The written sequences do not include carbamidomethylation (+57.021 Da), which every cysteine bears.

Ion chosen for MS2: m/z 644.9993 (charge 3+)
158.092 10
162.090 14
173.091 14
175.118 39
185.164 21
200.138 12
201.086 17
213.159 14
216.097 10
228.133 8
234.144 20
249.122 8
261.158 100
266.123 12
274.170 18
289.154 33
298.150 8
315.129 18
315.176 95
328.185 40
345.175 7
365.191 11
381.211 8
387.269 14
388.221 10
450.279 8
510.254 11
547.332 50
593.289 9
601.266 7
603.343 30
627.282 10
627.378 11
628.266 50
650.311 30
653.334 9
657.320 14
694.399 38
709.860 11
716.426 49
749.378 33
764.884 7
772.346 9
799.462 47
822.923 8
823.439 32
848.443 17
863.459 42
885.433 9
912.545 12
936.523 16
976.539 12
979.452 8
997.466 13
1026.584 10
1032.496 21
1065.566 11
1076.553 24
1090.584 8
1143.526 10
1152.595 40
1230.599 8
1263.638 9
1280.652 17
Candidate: [Delta:H(2)C(2)]-YVVQHQSEIEFPFKR
Posterior probability: 0.90
Modifications: an acetaldehyde adduct on the N-terminus; Precursor error: -6.9 ppm; Explained intensity: 44%; Source protein: Histidine--tRNA ligase (hisS, A5F9R5); Taxon: Flavobacterium johnsoniae; Precursor neutral mass: 1931.976 Da; Stretches of unproven order: Y1-V2, Q4-H5, F13-K14
Peak identities: 261.158 a2+ | 547.332 y4+ | 863.459 y14-H2O++ | 1152.595 y9+ | 175.118 y1+ | 694.399 y5+ | 289.154 b2+ | 823.439 y6+ | 274.170 y4++ | 1280.652 y10+ | 936.523 y7+ | 162.090 a1+ | 997.466 b8+ | 266.123 internal QH | 200.138 internal VQ-CO | 1065.566 y8+ | 365.191 internal VQH | 388.221 b3+ | 158.092 y1-NH3+ | 216.097 internal QS | 653.334 b5+ | 1263.638 y10-NH3+ | 979.452 b8-H2O+ | 228.133 internal VQ | 450.279 y3+ | 822.923 y13++

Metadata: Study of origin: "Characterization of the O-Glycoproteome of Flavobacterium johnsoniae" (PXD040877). Organism(s): Flavobacterium johnsoniae UW101. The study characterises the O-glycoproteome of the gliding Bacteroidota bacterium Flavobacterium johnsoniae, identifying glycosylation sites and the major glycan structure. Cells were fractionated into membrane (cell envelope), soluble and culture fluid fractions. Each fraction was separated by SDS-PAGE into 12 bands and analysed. Recorded for this sample: strain: UW101; material: soluble fraction; extract: SDS-PAGE gel bands, trypsin digest. The digestion used trypsin. The instrument used was Orbitrap Fusion Lumos.